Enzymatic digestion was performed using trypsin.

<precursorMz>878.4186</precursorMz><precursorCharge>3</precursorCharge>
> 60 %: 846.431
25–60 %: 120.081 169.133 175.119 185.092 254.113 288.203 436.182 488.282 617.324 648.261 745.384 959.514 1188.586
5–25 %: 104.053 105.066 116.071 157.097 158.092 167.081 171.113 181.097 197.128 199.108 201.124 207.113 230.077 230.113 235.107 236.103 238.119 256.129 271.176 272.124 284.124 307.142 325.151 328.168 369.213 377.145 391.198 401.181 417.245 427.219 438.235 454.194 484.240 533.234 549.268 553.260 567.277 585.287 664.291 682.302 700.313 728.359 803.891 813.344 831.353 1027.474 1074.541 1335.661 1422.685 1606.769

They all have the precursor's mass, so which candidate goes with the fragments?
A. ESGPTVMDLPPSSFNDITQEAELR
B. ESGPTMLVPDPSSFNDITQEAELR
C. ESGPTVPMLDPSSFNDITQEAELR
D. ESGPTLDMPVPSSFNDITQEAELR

D, namely ESGPTLDMPVPSSFNDITQEAELR. Matching b and y ions: 15 for A, 15 for B, 15 for C and 18 for D.

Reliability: almost certain, 99%
Peak identities:
  846.431 y7
  288.203 y2
  120.081 immonium F
  175.119 y1
  488.282 y4
  959.514 y8
  648.261 internal-PSSFND
  254.113 internal-PSS-H2O
  617.324 y5
  436.182 internal-SSFN
  1188.586 y10
  745.384 y6
  185.092 internal-PS
  169.133 internal-PV-CO
  167.081 internal-PS-H2O
  1074.541 y9
  157.097 internal-PS-CO
  454.194 b5-H2O
  427.219 internal-PTLD
  238.119 internal-GPT-H2O
  682.302 b7-H2O
  831.353 b8
  567.277 b6-H2O
  417.245 y3
  104.053 immonium M
  1606.769 y14
  813.344 b8-H2O
  197.128 internal-PV
  1027.474 b10
  230.113 internal-TQ
  272.124 internal-PSS
  207.113 internal-SF-CO
  235.107 internal-SF
  700.313 b7
  271.176 y2-NH3
  803.891 y14++
  1422.685 y12
  728.359 y6-NH3
  230.077 internal-ND
  377.145 internal-FND
  158.092 y1-NH3
  181.097 internal-PT-H2O
  1335.661 y11
  369.213 internal-GPTL
  533.234 internal-PSSFN
  256.129 internal-GPT
  171.113 internal-PT-CO
  328.168 internal-MPV
  199.108 internal-PT
  585.287 b6